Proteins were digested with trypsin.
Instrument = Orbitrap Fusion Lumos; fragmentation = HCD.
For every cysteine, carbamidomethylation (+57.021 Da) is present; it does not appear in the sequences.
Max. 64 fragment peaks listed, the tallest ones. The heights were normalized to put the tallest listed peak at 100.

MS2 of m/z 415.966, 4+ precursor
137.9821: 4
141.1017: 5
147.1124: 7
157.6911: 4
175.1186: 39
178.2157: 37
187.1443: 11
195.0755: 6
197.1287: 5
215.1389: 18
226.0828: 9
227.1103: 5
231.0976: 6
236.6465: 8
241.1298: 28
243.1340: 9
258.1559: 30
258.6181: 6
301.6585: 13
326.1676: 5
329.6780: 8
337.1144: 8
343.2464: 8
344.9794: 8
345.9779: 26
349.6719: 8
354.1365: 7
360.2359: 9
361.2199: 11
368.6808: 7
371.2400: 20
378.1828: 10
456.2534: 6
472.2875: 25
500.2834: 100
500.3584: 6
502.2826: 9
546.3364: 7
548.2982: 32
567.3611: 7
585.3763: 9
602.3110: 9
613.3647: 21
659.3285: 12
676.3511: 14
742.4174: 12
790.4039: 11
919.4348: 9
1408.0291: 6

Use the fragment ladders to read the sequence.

Precursor neutral mass is 1659.835 Da (m/z 415.966, charge state 4+).

The y-ion series, read from the C-terminus, with a start of 19.018 (water plus a proton):
y1 175.1186: +156.1008 = R
y? 548.2982: +373.1796 = residues left unassigned
y? 676.3511: +128.0529 = Q
y? 790.4039: +114.0528 = N
y? 919.4348: +129.0309 = E
From: last y ion; to: whole peptide (MH+); difference: 741.41 = residues left unassigned

b ions, from the N-terminus, starting at a proton (1.007):
b2 258.1559: +257.1486 = a gap that could be E + K, or R + T
b3 371.2400: +113.0841 = L/I
b4 500.2834: +129.0434 = E
b5 613.3647: +113.0813 = L/I
b6 742.4174: +129.0527 = E

These steps get as far as [gap 257.1486]LELEENQ[gap 373.1796]R, leaving the gaps open. Leu and Ile weigh the same, so both are written L.

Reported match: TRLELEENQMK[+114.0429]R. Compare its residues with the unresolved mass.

257.1486 = TR (calculated 257.149)
373.1796 = MK[+114.0429] (calculated 373.178)
Peptide mass: 1659.836 Da (calculated).

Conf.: very strong
Peaks accounted for:
y1	175.1186
internal LE-CO	215.1389
b2-NH3	241.1298
internal LE	243.1340
b2	258.1559
a3	343.2464
b3	371.2400
a4	472.2875
b4	500.2834
y3	548.2982
b5	613.3647
y4-NH3	659.3285
y4	676.3511
b6	742.4174
y5	790.4039
y6	919.4348